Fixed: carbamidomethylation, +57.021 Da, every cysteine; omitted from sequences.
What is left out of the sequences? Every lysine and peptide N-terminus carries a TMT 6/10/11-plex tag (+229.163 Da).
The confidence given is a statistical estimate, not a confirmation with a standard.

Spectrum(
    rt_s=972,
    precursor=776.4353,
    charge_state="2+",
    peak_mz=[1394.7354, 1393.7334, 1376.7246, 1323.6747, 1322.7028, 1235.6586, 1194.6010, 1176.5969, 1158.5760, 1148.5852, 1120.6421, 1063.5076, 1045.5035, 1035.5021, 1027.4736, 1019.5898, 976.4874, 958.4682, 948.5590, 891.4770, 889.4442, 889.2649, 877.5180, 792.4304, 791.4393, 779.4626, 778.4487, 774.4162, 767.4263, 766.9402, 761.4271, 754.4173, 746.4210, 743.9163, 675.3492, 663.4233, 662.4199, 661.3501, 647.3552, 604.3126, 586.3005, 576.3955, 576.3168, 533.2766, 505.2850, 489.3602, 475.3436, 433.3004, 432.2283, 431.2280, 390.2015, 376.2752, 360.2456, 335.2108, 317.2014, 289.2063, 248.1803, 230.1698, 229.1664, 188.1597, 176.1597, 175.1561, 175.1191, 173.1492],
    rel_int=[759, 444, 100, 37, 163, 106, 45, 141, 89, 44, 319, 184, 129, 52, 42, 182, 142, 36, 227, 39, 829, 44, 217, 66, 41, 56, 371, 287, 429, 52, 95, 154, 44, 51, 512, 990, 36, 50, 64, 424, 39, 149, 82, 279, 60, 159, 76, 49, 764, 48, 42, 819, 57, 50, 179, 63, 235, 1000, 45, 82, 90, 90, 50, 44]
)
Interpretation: SDTAAVDSSIK
Assignment confidence: 99%
Modified residues: only the fixed ones; Bond coverage: 10 of 10; Protein match: Protein zwilch (ZWILCH, A0A8V0YY18); Taxon: Gallus gallus; Order taken from the database: none
Assignments:
m/z 376.2752: y1
m/z 489.3602: y2
m/z 576.3955: y3
m/z 663.4233: y4
m/z 778.4487: y5
m/z 877.5180: y6
m/z 948.5590: y7
m/z 1019.5898: y8
m/z 1120.6421: y9
m/z 1235.6586: y10
m/z 317.2014: b1
m/z 432.2283: b2
m/z 533.2766: b3
m/z 604.3126: b4
m/z 675.3492: b5
m/z 774.4162: b6
m/z 889.4442: b7
m/z 1063.5076: b9
m/z 1176.5969: b10
m/z 761.4271: y5-NH3
m/z 586.3005: b4-H2O
m/z 958.4682: b8-H2O
m/z 1045.5035: b9-H2O
m/z 1158.5760: b10-H2O
m/z 289.2063: a1
m/z 505.2850: a3
m/z 576.3168: a4
m/z 647.3552: a5
m/z 746.4210: a6
m/z 767.4263: p-H2O++
m/z 230.1698: tag ion

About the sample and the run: Organism(s): Gallus gallus. Sample conditions: strain: specific-pathogen-free chicken; material: bursa of Fabricius; fraction: 5. Proteolysis was carried out with trypsin. Spectra were recorded on Q Exactive Plus using HCD fragmentation.